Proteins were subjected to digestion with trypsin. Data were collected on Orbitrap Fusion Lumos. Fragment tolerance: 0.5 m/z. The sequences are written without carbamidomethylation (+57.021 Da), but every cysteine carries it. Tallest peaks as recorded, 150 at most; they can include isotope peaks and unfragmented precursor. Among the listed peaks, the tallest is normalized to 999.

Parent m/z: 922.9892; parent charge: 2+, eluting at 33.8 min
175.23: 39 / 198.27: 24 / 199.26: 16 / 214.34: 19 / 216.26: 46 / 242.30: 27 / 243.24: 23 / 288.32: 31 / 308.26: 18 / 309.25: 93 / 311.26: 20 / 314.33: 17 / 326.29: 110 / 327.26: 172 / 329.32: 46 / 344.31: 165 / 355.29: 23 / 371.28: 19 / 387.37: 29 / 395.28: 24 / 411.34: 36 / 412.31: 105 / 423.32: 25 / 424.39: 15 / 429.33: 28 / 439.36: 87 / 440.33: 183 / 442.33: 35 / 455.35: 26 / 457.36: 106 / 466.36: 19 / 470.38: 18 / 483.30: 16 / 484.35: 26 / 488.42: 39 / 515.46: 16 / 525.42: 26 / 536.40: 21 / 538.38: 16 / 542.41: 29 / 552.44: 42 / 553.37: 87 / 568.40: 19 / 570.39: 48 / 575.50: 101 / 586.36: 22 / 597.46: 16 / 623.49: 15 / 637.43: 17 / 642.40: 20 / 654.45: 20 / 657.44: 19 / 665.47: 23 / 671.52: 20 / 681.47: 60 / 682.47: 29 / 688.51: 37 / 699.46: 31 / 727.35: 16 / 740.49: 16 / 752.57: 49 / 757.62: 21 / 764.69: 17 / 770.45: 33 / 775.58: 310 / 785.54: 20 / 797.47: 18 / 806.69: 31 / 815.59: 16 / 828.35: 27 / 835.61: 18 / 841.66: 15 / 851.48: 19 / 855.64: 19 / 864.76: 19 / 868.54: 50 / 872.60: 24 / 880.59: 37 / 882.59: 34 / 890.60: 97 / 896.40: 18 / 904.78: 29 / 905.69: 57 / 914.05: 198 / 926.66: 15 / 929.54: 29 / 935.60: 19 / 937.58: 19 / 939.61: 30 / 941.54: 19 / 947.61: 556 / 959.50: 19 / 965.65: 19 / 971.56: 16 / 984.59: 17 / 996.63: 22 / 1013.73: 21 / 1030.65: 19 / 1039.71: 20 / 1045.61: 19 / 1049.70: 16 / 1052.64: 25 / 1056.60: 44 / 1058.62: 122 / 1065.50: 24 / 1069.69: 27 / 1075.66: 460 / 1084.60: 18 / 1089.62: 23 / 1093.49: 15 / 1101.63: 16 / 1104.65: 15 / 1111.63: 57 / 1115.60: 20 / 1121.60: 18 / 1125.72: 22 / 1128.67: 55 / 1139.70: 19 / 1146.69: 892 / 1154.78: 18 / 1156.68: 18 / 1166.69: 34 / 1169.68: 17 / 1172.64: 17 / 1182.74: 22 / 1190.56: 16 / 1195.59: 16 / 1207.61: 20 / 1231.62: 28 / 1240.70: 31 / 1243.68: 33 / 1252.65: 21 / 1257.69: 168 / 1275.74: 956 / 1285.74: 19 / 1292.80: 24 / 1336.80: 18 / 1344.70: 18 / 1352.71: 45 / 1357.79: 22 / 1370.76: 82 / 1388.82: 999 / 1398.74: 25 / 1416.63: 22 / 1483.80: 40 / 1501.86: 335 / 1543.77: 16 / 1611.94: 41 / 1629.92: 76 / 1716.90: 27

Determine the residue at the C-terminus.
R, that is, arginine.

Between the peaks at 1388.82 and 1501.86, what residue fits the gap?
A difference of 113.04 is observed; it matches leucine or isoleucine (L/I), residue mass 113.08.

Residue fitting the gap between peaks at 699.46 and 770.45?
Spacing 70.99 -> alanine (A), residue mass 71.04.

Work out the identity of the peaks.
y1 +R 175.23, y2 +L 288.32, y3 +V 387.37, y4 +T 488.42, y5 +S 575.50, y6 +I 688.51, y7 +S 775.58, y8 +D 890.60, y9 +G 947.61, y10 +Q 1075.66, y11 +A 1146.69, y12 +E 1275.74, y13 +L 1388.82, y14 +I 1501.86, y15 +Q 1629.92, y16 +S 1716.90, b2 +QS 216.26, b3 +Q 344.31, b4 +I 457.36, b5 +L 570.39, b6 +E 699.46, b7 +A 770.45, b13 1357.79, y7-H2O 757.62, y8-H2O 872.60, y9-H2O 929.54, y10-NH3 1058.62, y11-H2O 1128.67, y12-H2O 1257.69, y13-H2O 1370.76, y14-H2O 1483.80, y15-H2O 1611.94, b2-H2O 198.27, b3-H2O 326.29, b3-NH3 327.26, b4-H2O 439.36, b4-NH3 440.33, b5-H2O 552.44, b5-NH3 553.37, b6-H2O 681.47, b7-H2O 752.57, b8-H2O 880.59, b10-H2O 1052.64, b12-H2O 1252.65, a4 429.33, a5 542.41, precursor-H2O^2+ 914.05

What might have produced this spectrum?
QSQILEAQGDSISTVLR [confident, 99%]

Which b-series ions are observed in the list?
b2, b3, b4, b5, b6, b7 and b13.

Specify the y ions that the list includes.
y1, y2, y3, y4, y5, y6, y7, y8, y9, y10, y11, y12, y13, y14, y15 and y16.